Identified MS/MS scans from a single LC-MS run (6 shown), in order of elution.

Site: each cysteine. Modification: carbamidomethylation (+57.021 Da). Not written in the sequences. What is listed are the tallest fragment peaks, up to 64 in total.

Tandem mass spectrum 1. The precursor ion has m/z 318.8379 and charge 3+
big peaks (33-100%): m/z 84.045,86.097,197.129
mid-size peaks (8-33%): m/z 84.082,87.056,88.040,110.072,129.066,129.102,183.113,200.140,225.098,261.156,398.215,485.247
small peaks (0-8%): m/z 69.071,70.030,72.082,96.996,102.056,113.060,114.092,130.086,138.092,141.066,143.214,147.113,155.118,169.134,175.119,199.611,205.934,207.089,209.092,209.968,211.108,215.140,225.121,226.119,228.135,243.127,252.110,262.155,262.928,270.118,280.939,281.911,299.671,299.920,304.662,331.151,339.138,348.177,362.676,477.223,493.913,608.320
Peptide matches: {"EINLSHNK": "98%"}
Error: -1.2 ppm
Fragment matches: 84.045 immonium E-18, 84.082 immonium K-17, 86.097 immonium L/I, 87.056 immonium N, 102.056 a1, 110.072 immonium H, 129.102 y1-18, 130.086 y1-17, 147.113 y1, 199.611 y3^2, 215.140 a2, 225.121 b2-18, 243.127 y4^2, 261.156 y2, 299.671 y5^2, 348.177 y6-17^2, 398.215 y3, 485.247 y4

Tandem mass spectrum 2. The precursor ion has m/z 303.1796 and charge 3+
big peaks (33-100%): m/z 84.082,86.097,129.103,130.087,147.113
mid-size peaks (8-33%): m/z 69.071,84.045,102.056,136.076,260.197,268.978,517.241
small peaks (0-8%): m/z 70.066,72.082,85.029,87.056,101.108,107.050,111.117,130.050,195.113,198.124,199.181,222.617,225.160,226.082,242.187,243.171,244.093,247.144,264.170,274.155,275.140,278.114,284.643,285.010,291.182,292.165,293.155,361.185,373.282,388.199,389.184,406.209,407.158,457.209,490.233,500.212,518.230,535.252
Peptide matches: {"KYNELLK": "98%"}
Error: -0.5 ppm
Fragment matches: 84.045 immonium E-18, 84.082 immonium K-17, 86.097 immonium L/I, 87.056 immonium N, 101.108 a1, 102.056 immonium E, 129.103 y1-18, 130.087 y1-17, 136.076 immonium Y, 147.113 y1, 226.082 internal NE-18, 242.187 y2-18, 243.171 y2-17, 244.093 internal NE, 260.197 y2, 264.170 a2, 274.155 b2-18, 275.140 b2-17, 278.114 internal YN, 292.165 b2, 373.282 y3, 388.199 b3-18, 389.184 b3-17, 406.209 b3, 407.158 internal YNE, 517.241 b4-18, 518.230 b4-17, 535.252 b4

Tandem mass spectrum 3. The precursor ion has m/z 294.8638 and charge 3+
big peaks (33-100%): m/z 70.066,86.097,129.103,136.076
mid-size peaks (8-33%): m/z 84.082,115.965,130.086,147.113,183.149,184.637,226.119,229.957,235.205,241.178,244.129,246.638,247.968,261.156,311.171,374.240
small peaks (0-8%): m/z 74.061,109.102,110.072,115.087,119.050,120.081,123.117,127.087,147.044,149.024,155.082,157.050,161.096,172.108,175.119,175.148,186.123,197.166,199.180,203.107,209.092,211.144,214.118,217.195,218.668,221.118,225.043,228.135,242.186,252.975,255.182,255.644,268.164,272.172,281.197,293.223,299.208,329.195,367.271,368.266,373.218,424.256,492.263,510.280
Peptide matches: {"LKGPLLNK": "95%"}
Error: -0.3 ppm
Fragment matches: 70.066 immonium P, 74.061 y1^2, 84.082 immonium K-17, 86.097 immonium L/I, 129.103 y1-18, 130.086 y1-17, 147.113 y1, 242.186 b2, 244.129 y2-17, 261.156 y2, 268.164 internal GPL, 281.197 b3-18, 299.208 b3, 374.240 y3

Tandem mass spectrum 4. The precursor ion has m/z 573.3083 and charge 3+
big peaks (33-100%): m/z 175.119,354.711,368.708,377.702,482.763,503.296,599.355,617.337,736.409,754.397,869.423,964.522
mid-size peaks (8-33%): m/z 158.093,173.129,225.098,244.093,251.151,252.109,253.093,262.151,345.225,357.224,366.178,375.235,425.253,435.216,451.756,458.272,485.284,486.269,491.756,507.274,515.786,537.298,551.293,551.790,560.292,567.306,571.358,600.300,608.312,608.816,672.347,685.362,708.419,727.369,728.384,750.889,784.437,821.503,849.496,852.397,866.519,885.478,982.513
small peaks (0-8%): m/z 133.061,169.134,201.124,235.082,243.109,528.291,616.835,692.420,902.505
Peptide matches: {"SLRELHLDHNQISR": "99%"}
Error: +0.6 ppm
Fragment matches: 158.093 y1-17, 173.129 a2, 175.119 y1, 201.124 b2, 225.098 internal DH-28, 243.109 internal NQ, 251.151 internal LH, 252.109 internal HN, 253.093 internal DH, 262.151 y2, 357.224 b3, 366.178 internal HLD, 368.708 b6^2, 375.235 y3, 377.702 y6^2, 425.253 b7^2, 435.216 y7^2, 458.272 a4, 482.763 b8^2, 485.284 y4-18, 486.269 b4, 491.756 y8^2, 503.296 y4, 551.293 b9^2, 551.790 b9^2 13C, 560.292 y9^2, 567.306 precursor-18^3, 571.358 a5, 599.355 b5, 608.312 b10^2, 608.816 b10^2 13C, 616.835 y10^2, 617.337 y5, 672.347 b11^2, 708.419 a6, 736.409 b6, 750.889 y12-17^2, 754.397 y6, 821.503 a7, 849.496 b7, 852.397 y7-17, 869.423 y7, 964.522 b8, 982.513 y8

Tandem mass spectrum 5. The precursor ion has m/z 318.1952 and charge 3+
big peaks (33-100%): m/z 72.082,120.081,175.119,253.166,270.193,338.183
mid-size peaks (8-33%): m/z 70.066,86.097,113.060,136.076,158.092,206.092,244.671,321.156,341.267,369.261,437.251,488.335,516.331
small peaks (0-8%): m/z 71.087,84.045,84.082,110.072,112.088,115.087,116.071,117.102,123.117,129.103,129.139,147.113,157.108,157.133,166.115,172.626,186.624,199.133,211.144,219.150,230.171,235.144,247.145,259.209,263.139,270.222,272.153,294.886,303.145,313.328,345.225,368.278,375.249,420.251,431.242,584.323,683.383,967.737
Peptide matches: {"LRVFVYR": "99%"}
Error: -1.7 ppm
Fragment matches: 72.082 immonium V, 86.097 immonium L/I, 112.088 immonium R-17, 120.081 immonium F, 136.076 immonium Y, 157.108 y1-18, 158.092 y1-17, 175.119 y1, 219.150 internal VF-28, 235.144 internal VY-28, 247.145 internal VF, 253.166 b2-17, 263.139 internal VY, 270.193 b2, 321.156 y2-17, 338.183 y2, 341.267 a3, 369.261 b3, 420.251 y6^2, 437.251 y3, 488.335 a4, 516.331 b4, 584.323 y4, 683.383 y5

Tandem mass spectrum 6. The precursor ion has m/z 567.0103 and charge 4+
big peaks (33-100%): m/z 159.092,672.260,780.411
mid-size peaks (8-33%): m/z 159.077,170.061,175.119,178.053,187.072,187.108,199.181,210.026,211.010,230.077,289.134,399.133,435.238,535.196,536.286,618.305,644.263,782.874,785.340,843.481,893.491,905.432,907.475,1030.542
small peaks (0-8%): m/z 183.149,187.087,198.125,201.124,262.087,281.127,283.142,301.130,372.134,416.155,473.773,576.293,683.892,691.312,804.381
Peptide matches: {"GEWNDVPCNYHLPFTCKK": "90%"}
Error: -1.0 ppm
Fragment matches: 159.077 a2, 159.092 immonium W, 187.072 b2, 372.134 internal PCN, 416.155 internal WND, 435.238 y3, 535.196 internal PCNY, 536.286 y4, 672.260 internal PCNYH, 780.411 y6, 782.874 y12^2, 785.340 internal PCNYHL, 893.491 y7, 1030.542 y8

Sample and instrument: Sample organism: Homo sapiens. Human articular cartilage from osteoarthritis patients with or without type 2 diabetes was profiled to find protein (and lipid) differences linked to the metabolic osteoarthritis/diabetes phenotype. The proteomic part uses label-free shotgun LC-MS/MS of cartilage digests. Experimental condition: material: cartilage; clinical group: osteoarthritis. The peptides result from digestion with trypsin. For these measurements the instrument was Q Exactive and fragmentation was done by HCD.